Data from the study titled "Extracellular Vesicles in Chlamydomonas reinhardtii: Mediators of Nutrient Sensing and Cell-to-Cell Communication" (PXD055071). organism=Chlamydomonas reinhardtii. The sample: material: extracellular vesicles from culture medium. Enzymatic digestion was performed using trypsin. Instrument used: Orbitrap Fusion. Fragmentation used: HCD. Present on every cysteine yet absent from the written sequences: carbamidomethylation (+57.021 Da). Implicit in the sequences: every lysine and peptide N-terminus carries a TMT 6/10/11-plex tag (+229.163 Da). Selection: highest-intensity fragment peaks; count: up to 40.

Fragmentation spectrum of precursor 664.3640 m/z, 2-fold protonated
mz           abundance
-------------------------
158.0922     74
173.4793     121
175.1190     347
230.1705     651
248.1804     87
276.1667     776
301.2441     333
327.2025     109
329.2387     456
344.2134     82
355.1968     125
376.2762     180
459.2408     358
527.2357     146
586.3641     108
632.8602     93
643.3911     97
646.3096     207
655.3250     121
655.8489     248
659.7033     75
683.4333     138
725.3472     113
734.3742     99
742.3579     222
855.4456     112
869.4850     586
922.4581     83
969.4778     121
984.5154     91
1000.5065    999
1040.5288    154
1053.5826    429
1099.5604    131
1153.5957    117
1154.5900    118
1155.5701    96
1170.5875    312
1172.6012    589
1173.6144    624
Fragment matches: y1-NH3 at 158.0922, y1 at 175.1190, tag ion at 230.1705, b1 at 344.2134, b2 at 459.2408, y5 at 586.3641, prec-NH3^2 at 655.8489, b5 at 742.3579, b6 at 855.4456, y8 at 869.4850, b7 at 969.4778, y9 at 984.5154, b8 at 1040.5288, b9 at 1153.5957, b9 13C at 1154.5900
What it could be: {"NN(deam)GPELNAIR": "99%"}
Mods: deamidation on N2 | Elemental formula: C53[13C]4H95N16[15N]O19 | Monoisotopic mass: 1326.7095 Da | Precursor error: +3.0 ppm | Intensity explained: 34% | Backbone bonds with an ion: 7 of 9 | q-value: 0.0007 | Protein: Intraflagellar transport protein 172 (IFT172, Q5DM57) | Residues: 1722-1731 | Species: Chlamydomonas reinhardtii | Residues the ladder does not order: G3-E5